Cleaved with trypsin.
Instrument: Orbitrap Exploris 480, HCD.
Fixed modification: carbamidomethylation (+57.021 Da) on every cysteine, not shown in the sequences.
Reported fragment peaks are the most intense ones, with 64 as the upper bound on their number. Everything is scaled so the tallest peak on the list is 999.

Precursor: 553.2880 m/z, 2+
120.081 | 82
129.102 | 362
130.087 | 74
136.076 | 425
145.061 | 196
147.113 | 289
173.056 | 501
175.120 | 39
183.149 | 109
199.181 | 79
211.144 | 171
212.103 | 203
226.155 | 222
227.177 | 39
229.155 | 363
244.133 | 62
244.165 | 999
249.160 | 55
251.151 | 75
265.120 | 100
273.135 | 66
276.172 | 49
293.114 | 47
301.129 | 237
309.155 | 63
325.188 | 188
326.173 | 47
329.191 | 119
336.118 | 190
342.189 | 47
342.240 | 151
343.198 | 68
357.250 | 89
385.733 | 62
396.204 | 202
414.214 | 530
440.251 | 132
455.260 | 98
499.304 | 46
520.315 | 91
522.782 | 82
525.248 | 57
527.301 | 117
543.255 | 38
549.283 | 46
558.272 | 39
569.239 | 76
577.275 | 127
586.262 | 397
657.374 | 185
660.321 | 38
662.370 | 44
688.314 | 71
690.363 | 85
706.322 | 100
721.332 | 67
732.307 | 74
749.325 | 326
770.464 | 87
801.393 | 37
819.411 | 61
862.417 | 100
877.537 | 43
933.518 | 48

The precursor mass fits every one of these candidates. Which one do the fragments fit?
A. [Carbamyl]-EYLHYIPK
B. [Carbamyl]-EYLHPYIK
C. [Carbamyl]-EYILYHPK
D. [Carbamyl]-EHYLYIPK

Answer: A, [Carbamyl]-EYLHYIPK.

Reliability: strong
Peak labels: 129.10 is y1-H2O, 130.09 is y1-NH3, 136.08 is Y immonium, 145.06 is a1, 147.11 is y1, 173.06 is b1, 183.15 is int(IP-CO), 211.14 is int(IP), 226.16 is y2-H2O, 244.17 is y2, 251.15 is int(LH), 273.14 is int(HY-CO), 301.13 is int(HY), 329.19 is y5²⁺, 336.12 is b2, 357.25 is y3, 385.73 is y6²⁺, 414.21 is int(YLH), 520.32 is y4, 527.30 is int(LHYI), 558.27 is a4, 577.28 is int(YLHY), 586.26 is b4, 657.37 is y5, 721.33 is a5, 749.33 is b5, 770.46 is y6, 862.42 is b6, 933.52 is y7